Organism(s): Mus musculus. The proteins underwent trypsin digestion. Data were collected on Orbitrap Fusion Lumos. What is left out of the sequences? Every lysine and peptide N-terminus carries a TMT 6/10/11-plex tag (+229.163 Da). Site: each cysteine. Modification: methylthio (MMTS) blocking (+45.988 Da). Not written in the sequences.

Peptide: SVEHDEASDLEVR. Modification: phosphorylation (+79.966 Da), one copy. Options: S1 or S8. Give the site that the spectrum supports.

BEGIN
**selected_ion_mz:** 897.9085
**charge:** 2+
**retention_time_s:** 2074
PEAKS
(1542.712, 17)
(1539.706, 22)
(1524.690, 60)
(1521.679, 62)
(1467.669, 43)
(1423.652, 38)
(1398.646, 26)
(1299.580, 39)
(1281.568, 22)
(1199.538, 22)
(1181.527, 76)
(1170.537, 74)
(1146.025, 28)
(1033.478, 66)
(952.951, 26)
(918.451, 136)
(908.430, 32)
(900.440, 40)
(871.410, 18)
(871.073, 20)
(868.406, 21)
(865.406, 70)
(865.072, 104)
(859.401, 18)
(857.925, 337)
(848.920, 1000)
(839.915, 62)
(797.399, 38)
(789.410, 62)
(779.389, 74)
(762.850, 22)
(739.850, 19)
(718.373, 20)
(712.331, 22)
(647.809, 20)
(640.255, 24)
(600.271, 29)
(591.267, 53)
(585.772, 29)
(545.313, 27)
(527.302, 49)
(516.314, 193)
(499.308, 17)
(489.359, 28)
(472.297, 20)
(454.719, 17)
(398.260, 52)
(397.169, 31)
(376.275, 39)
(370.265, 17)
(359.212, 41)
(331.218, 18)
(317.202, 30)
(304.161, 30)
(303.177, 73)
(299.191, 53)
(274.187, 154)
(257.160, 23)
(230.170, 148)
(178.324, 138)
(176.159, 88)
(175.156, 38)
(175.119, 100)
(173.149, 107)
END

S1 is the modified position, so the peptide reads S[+79.9663]VEHDEASDLEVR. The modification must be on S1, not on S8, to fit y8 at 918.451, y9 at 1033.478 and y10 at 1170.537.

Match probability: 99%
Assignments:
y1	175.119
tag ion	230.170
y2-NH3	257.160
y2	274.187
b1	397.169
b2-H3PO4	398.260
b6-H3PO4²⁺	454.719
y4	516.314
b3-H3PO4	527.302
y10²⁺	585.772
b9-H3PO4²⁺	591.267
b9²⁺	640.255
b10-H3PO4²⁺	647.809
b11-H3PO4²⁺	712.331
y6	718.373
b5-H3PO4	779.389
y7	789.410
precursor-H3PO4²⁺	848.920
y8-H2O	900.440
b6-H3PO4	908.430
y8	918.451
y9	1033.478
y10	1170.537
b9-H3PO4	1181.527
y11-H2O	1281.568
y11	1299.580
y12	1398.646
b11-H3PO4	1423.652